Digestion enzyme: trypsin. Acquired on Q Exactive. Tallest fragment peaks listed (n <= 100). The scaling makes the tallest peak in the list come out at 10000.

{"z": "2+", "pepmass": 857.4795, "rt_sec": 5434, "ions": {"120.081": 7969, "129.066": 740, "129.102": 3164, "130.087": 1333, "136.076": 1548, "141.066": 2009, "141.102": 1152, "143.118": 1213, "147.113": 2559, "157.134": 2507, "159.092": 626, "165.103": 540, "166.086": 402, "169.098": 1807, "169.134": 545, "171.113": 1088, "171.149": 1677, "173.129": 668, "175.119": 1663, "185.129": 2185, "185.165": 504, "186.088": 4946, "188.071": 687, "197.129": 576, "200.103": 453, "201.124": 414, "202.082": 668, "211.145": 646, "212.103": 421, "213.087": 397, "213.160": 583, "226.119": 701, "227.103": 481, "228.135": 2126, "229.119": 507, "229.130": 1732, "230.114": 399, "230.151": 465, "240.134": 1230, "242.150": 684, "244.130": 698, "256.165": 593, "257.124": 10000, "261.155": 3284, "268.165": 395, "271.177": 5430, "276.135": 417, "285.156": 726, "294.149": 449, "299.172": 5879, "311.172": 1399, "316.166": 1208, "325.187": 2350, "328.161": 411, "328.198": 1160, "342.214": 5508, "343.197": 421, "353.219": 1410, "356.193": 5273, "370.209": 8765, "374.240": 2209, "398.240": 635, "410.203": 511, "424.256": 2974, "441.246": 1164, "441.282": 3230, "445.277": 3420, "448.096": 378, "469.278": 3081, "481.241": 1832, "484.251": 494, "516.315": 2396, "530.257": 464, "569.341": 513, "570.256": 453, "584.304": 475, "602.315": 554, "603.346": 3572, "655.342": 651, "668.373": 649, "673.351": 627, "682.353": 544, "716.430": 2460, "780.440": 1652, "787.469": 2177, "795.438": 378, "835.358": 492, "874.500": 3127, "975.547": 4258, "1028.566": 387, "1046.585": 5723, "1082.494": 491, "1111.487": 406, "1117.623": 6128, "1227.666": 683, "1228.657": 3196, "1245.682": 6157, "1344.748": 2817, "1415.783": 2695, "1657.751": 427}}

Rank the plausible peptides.
GGAIAVQAATSALSAALNK (prob. 99%)

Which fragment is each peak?
internal GA 129.066, y1-H2O 129.102, y1-NH3 130.087, internal AV-CO 143.118, y1 147.113, internal AI-CO 157.134, internal AV 171.113, internal LS-CO 173.129, internal AI 185.129, b3 186.088, internal QA 200.103, internal LS 201.124, internal SAA-H2O 212.103, internal VQ 228.135, internal SAA 230.114, internal GAI 242.150, y2-NH3 244.130, internal AIA 256.165, y2 261.155, a4 271.177, b4 299.172, a5 342.214, internal ALSA 343.197, b5 370.209, y3 374.240, a6 441.282, y4 445.277, b6 469.278, y5 516.315, y6 603.346, b8 668.373, y7 716.430, y8 787.469, y9 874.500, y10 975.547, y11-H2O 1028.566, y11 1046.585, y12 1117.623, y13-H2O 1227.666, y13-NH3 1228.657, y13 1245.682, y14 1344.748, y15 1415.783

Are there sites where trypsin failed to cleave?
No missed sites.

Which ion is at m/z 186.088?
m/z 186.088 is b3: the first 3 residues (GGA), charge 1+.

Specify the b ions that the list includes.
b3, b4, b5, b6 and b8.